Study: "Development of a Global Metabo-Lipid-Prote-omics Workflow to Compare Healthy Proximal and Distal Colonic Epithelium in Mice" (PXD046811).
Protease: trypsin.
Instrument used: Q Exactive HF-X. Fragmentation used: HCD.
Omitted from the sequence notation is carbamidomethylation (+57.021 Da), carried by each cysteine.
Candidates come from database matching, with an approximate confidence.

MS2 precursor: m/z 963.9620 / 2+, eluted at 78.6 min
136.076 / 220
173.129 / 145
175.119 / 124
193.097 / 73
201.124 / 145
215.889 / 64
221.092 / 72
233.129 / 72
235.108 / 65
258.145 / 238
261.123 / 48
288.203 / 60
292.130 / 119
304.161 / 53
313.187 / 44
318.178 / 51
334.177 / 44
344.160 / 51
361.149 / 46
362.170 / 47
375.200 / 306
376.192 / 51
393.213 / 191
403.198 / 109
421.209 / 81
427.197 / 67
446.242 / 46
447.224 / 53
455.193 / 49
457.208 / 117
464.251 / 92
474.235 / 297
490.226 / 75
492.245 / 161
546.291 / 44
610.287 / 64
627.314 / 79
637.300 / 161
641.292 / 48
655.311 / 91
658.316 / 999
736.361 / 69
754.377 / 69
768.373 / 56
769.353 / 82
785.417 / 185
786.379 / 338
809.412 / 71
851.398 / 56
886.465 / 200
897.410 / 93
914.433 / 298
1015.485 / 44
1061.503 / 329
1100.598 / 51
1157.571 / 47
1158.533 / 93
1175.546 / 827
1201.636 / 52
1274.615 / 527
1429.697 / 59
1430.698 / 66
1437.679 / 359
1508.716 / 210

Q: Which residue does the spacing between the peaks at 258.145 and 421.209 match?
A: The distance between the peaks is 163.064, which fits the residue mass of tyrosine (Y), 163.063.

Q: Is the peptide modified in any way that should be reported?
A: No, there is none to report.

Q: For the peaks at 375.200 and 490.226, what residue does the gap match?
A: The separation is 115.026, consistent with aspartate (D) at residue mass 115.027.

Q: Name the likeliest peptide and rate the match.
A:
1. SLGYASVNFQQLEDAER (99%)

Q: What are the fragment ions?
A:
immonium Y	136.08
a2	173.13
y1	175.12
b2	201.12
b3	258.15
int(GYA)	292.13
y2	304.16
int(LGY)	334.18
y3	375.20
a4	393.21
b4-H2O	403.20
b4	421.21
a5	464.25
b5-H2O	474.24
y4	490.23
b5	492.25
Probably mixed in: IVQTYHVNMAGTNPYTTITPQEINGK, charge 3, m/z 964.15; its peaks: y3 318.18, y7 785.42, y8 886.47, y10 1100.60, b10 1157.57, y11 1201.64, b13 1429.70